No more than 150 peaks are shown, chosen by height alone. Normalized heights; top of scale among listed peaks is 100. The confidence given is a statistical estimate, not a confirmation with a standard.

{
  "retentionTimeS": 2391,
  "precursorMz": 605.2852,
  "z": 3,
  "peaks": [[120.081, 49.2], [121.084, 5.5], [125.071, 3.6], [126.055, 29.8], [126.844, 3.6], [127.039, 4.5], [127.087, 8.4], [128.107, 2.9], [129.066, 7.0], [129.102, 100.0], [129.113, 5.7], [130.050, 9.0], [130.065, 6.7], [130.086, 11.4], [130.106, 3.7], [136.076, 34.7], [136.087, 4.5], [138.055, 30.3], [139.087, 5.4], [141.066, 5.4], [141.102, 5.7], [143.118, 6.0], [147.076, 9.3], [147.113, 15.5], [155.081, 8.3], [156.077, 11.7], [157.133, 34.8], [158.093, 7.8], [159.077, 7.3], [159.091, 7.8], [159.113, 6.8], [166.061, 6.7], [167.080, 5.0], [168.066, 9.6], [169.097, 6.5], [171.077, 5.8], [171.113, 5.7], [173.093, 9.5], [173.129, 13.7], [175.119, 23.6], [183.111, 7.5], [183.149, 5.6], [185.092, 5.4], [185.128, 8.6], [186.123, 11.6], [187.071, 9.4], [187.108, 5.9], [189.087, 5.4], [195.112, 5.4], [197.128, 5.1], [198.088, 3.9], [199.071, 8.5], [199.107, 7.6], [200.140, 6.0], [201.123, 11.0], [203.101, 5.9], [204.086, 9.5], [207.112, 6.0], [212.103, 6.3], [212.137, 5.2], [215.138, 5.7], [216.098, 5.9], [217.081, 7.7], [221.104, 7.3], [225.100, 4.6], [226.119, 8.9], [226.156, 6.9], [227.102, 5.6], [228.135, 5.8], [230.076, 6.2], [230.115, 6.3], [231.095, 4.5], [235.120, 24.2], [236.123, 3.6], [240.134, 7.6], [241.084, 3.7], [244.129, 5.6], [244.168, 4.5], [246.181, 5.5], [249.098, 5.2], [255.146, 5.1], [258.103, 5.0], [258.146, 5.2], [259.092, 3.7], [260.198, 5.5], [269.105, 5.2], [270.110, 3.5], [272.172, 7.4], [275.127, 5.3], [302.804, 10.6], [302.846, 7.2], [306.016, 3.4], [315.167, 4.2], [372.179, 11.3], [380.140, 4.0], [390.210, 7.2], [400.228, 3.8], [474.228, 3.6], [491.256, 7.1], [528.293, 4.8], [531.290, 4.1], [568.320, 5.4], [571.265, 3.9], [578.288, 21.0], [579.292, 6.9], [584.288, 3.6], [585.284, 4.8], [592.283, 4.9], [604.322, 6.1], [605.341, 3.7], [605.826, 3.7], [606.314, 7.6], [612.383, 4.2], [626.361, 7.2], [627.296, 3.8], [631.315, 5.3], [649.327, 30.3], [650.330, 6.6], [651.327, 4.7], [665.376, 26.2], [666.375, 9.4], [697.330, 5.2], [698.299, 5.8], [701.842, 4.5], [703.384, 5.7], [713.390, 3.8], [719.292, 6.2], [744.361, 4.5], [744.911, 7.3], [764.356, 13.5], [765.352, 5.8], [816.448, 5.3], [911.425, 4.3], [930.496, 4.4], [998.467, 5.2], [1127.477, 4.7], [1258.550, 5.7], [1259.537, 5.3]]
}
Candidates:
#1 ALPHHMESFDASTQSR [good, 90%]
Modified residues: none
Formula: C76H116N24O26S
Theoretical neutral mass: 1812.8213 Da
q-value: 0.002
Order not fixed by the main ion series: A1-L2, P3-H4, Q14-S15
Peak annotations: 175.119 y1; 390.210 y3; 491.256 y4; 578.288 y5; 649.327 y6; 764.356 y7; 911.425 y8; 998.467 y9; 1127.477 y10; 1258.550 y11; 698.299 y12++; 185.128 b2; 158.093 y1-NH3; 474.228 y4-NH3; 631.315 y6-H2O; 157.133 a2; 372.179 int(PHH); 719.292 int(PHHMES); 120.081 imm(F); 129.113 imm(R); 121.084 imm(F) M+1; 579.292 y5 M+1; 650.330 y6 M+1

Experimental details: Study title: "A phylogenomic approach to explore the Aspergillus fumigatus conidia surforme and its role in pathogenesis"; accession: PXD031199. Sample details: material: conidial surface peptides (trypsin shaving); medium: potato dextrose agar. The protein sample was treated with trypsin for digestion. The instrument in this experiment was Q Exactive HF.